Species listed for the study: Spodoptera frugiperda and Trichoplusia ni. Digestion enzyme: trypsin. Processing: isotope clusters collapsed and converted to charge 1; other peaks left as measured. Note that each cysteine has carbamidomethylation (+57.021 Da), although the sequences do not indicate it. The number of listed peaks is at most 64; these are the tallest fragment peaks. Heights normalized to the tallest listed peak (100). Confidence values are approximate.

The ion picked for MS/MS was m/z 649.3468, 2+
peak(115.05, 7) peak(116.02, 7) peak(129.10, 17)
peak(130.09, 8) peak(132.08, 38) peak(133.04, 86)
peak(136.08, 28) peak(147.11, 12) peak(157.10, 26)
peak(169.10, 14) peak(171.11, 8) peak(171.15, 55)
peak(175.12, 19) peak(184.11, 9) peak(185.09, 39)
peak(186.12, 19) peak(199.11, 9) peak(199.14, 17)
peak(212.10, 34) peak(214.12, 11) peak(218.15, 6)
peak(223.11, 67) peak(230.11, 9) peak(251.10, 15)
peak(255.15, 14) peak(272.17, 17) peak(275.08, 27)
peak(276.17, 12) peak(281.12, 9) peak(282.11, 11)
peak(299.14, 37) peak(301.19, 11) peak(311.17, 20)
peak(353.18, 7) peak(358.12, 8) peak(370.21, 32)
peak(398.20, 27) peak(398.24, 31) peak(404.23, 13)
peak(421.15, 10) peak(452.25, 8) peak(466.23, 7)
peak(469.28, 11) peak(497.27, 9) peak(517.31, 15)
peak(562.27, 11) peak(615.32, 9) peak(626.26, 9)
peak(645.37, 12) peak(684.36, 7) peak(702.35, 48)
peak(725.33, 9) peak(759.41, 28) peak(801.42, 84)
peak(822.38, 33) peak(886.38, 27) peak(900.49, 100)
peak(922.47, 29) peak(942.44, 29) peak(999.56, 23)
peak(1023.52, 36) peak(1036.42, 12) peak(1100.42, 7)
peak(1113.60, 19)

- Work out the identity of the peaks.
    175.12 y1
  272.17 y2
  615.32 y5
  702.35 y6
  801.42 y7
  900.49 y8
  999.56 y9
  1113.60 y10
  185.09 b2
  299.14 b3
  398.20 b4
  497.27 b5
  255.15 y2-NH3
  281.12 b3-H2O
  282.11 b3-NH3
  157.10 a2
  370.21 a4
  469.28 a5
  311.17 internal PNV

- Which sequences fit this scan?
  SPNVVVSNTQPR
Estimated confidence: 0.99
Competing matches: none found

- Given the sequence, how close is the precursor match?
  Theoretical m/z 649.3466; mass error +0.3 ppm.

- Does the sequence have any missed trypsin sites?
  No missed cleavages.

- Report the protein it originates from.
  Uncharacterized protein CG7065 isoform X1 (LOC118262423, A0A9R0CUE5, Spodoptera frugiperda), residues 1140 to 1151 (other genes whose proteins hold it: 1).